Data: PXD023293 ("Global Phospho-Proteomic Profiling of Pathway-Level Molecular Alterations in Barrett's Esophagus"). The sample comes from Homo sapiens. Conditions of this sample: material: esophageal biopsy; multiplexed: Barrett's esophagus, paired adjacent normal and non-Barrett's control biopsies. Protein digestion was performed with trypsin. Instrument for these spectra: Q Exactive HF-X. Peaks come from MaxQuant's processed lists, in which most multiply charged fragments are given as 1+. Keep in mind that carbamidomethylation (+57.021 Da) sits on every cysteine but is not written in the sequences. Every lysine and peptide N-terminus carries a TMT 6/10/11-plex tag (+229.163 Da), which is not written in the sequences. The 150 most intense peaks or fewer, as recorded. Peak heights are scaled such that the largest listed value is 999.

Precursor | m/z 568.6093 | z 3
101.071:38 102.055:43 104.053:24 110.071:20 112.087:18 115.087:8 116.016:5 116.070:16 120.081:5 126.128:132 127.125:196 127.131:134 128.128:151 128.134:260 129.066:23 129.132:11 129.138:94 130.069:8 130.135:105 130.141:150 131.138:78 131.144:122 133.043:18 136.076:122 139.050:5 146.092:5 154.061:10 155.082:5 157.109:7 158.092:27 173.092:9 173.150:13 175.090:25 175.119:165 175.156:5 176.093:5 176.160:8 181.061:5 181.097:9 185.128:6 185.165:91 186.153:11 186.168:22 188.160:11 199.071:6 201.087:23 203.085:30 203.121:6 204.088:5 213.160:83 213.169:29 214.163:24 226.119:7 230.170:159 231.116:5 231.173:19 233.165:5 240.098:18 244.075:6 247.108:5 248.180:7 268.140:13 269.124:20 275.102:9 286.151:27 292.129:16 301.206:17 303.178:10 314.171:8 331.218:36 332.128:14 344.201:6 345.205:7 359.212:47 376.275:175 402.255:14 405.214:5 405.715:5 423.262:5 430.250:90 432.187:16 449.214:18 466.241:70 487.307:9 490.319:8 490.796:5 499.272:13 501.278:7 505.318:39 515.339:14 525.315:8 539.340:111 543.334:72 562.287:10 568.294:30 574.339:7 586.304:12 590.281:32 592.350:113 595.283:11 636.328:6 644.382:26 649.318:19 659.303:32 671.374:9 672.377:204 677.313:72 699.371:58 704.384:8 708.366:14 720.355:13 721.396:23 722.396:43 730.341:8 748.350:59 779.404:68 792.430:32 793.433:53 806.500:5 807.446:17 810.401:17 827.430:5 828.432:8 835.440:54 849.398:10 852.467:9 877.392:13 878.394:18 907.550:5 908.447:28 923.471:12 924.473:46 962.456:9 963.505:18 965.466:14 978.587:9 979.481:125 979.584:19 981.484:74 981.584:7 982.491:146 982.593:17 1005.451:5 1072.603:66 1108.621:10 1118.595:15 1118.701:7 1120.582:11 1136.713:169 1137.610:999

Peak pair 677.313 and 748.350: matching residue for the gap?
They sit 71.037 apart, and that matches alanine (A) (residue mass 71.037).

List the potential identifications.
AECSAEQCYK, 0.99

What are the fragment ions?
128.134 reporter ion
127.125 reporter ion
376.275 y1
230.170 tag ion
128.128 reporter ion
130.141 reporter ion
127.131 reporter ion
126.128 reporter ion
136.076 imm. Y
131.144 reporter ion
539.340 y2
130.135 reporter ion
129.138 reporter ion
430.250 b2
131.138 reporter ion
677.313 b4
748.350 b5
699.371 y3
102.055 imm. E
101.071 imm. Q
659.303 b4-H2O
590.281 b3
231.173 tag ion isotope
649.318 a4
133.043 imm. C(cam)
301.206 b1
810.401 y4-NH3
402.255 a2
720.355 a5
877.392 b6
129.132 reporter ion
562.287 a3
849.398 a6
730.341 b5-H2O
827.430 y4
1005.451 b7